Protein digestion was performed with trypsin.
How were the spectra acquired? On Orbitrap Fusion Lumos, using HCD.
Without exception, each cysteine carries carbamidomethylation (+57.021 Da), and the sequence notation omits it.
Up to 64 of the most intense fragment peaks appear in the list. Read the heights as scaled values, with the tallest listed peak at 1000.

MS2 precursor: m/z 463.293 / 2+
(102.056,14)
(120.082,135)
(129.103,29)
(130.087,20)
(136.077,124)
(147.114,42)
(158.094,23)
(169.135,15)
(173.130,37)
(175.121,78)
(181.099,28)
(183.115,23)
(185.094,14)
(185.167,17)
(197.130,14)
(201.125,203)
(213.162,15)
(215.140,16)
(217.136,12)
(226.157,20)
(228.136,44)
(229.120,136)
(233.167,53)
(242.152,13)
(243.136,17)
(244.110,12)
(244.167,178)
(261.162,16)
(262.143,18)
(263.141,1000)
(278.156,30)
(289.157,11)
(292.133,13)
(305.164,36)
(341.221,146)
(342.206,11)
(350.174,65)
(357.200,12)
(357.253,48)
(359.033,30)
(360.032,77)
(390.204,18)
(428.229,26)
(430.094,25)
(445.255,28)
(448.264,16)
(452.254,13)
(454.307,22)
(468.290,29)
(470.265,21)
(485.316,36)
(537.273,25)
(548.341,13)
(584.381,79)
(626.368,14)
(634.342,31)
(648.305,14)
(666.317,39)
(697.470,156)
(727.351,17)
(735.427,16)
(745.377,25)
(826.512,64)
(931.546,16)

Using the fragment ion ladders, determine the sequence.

For precursor m/z 463.293 and charge 2+: neutral mass 924.571 Da.

Take water plus a proton (19.018) as the start and read the y series from the C-terminus:
y1 147.114: +128.096 = K
y2 244.167: +97.053 = P
y3 357.253: +113.086 = L/I
y4 485.316: +128.063 = Q
y5 584.381: +99.065 = V
y6 697.470: +113.089 = L/I
y7 826.512: +129.042 = E
Difference between MH+ and the last y ion: 99.07 = V

b ladder from the N-terminus, baseline proton = 1.007:
b2 229.120: +228.113 = possibly D + L/I, or E + V, or M + P (order not shown)
b3 342.206: +113.086 = L/I

VEIVQLPK is the matched peptide, and its calculated mass is 924.564 Da. The mass differences alone cannot distinguish L from I.

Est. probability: 99%
Assigned peaks: y1 147.114 | y2 244.167 | y3 357.253 | y4 485.316 | y5 584.381 | y6 697.470 | y7 826.512 | b2 229.120 | b3 342.206 | y1-18 129.103 | y1-17 130.087 | y2-18 226.157 | y4-17 468.290 | a2 201.125 | internal IVQ 341.221 | internal IVQL 454.307 | internal EIVQ 470.265 | imm E 102.056